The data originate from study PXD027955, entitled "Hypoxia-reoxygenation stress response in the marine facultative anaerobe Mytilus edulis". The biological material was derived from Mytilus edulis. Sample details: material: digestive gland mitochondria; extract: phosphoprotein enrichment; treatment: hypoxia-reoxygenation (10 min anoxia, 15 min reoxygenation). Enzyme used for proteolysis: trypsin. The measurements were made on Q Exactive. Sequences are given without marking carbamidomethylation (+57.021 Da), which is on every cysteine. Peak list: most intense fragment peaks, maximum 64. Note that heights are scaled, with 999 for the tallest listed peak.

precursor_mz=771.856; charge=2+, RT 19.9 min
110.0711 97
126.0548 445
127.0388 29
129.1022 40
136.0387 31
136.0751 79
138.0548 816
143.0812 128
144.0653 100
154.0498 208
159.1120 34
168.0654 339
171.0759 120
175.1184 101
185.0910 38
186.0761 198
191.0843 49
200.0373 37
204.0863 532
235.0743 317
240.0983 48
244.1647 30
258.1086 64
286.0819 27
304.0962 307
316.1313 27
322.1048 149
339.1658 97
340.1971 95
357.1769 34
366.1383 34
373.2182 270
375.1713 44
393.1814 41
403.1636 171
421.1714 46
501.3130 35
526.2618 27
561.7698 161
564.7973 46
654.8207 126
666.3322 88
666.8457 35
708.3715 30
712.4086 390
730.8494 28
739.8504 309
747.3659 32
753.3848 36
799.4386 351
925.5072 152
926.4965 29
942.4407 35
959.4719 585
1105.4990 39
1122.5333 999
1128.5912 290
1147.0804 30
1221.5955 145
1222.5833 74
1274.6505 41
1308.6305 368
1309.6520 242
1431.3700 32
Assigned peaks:
- imm(Y), 136.08
- b2-CH4SO+, 171.08
- y1+, 175.12
- SP internal, 185.09
- b2+, 235.07
- b3-CH4SO+, 258.11
- b3-H2O+, 304.10
- b3+, 322.10
- PNK internal, 340.20
- b4-CH4SO+, 357.18
- y3+, 373.22
- a4+, 393.18
- b4-H2O+, 403.16
- b4+, 421.17
- y4+, 501.31
- y9++, 561.77
- y11++, 654.82
- y6+, 712.41
- parent-CH4SO++, 739.85
- y7+, 799.44
- y8-NH3+, 942.44
- y8+, 959.47
- y9-NH3+, 1105.50
- y9+, 1122.53
- y10+, 1221.60
- y11+, 1308.63
Call: SM(ox)SVYCSPNKPTR - secure, 99%
Modifications: oxidation on M2; Molecular formula: C63H103N19O22S2; Source protein: Calcium-transporting ATPase (MEDL_15217, A0A8S3R0W7); Protein positions: 401-413; Organism: Mytilus edulis; Precursor neutral mass: 1541.697 Da; Order not shown by the fragments: S1-M2, P8-N9, P11-T12